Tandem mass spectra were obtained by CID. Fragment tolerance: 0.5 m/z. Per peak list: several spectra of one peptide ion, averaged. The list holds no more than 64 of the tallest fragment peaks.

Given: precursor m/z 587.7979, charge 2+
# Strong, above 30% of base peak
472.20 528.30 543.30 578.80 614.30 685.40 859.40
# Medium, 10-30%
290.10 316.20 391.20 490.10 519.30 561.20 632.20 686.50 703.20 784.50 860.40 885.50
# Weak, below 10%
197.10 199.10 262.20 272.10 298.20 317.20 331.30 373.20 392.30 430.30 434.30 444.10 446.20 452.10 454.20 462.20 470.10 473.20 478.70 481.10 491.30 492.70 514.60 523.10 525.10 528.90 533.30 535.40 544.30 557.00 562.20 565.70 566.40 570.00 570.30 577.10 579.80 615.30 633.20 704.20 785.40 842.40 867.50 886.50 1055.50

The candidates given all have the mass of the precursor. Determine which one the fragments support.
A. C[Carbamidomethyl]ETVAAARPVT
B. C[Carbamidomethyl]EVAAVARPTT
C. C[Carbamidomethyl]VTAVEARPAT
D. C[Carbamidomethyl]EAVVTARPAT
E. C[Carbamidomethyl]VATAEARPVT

A, which is C[Carbamidomethyl]ETVAAARPVT. Tally of matched b and y ions: 19 for A, 4 for B, 4 for C, 6 for D and 12 for E.

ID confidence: confident
Matched peaks:
316.20 y3
543.30 y5
614.30 y6
685.40 y7
784.50 y8
885.50 y9
290.10 b2
391.20 b3
490.10 b4
561.20 b5
632.20 b6
703.20 b7
859.40 b8
1055.50 b10
528.30 b10^2+
298.20 y3-18
454.20 y4-18
867.50 y9-18
272.10 b2-18
373.20 b3-18
842.40 b8-17
519.30 b10-18^2+
462.20 a4
533.30 a5
472.20 y4 or b4-18
578.80 parent-18^2+
392.30 b3 13C
491.30 b4 13C
544.30 y5 13C
562.20 b5 13C
615.30 y6 13C
633.20 b6 13C
686.50 y7 13C
704.20 b7 13C
785.40 y8 13C
860.40 b8 13C
886.50 y9 13C